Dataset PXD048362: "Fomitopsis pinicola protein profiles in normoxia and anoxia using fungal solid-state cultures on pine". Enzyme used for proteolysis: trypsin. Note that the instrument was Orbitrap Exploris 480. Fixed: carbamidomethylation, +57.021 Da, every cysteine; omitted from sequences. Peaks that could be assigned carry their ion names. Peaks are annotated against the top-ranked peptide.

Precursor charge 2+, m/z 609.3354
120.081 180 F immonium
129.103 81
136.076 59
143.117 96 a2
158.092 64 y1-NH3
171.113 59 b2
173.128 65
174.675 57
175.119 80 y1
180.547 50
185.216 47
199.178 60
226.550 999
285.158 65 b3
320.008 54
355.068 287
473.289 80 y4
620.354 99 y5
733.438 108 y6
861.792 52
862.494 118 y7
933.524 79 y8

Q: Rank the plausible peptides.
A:
* GLNAEIFNLAR [0.99]

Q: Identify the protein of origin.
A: Uncharacterized protein (FOMPIDRAFT_88025, S8FR38, Fomitopsis schrenkii), residues 113 to 123.